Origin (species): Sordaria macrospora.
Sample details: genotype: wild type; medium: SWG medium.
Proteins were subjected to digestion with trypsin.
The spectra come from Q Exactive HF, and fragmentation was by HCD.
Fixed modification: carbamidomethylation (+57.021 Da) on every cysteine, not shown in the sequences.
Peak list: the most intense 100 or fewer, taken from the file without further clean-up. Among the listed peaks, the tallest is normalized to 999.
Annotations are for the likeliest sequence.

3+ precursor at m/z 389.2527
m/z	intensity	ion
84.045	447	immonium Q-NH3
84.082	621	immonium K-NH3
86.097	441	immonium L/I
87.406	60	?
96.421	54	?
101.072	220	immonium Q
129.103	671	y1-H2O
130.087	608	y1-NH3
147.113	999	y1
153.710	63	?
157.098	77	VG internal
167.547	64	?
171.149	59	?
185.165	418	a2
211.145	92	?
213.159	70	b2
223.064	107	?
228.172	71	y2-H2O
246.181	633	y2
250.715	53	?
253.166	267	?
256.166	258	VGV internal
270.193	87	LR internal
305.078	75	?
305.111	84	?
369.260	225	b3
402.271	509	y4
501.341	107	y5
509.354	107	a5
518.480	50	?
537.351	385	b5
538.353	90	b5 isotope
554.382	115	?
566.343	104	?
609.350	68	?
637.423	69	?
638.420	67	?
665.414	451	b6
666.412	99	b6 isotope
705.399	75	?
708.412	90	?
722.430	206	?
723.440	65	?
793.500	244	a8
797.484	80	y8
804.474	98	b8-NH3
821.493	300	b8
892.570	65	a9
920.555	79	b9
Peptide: VLRPAQVGVVK, 99%
Modified residues: none
Calculated mass: 1164.7343 Da
Mass error: +1.7 ppm
Intensity explained: 82%
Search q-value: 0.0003
Protein: GrpE protein homolog (SMACR_06214, A0A8S8ZRF6)
Residues: 227-237
Organism: Sordaria macrospora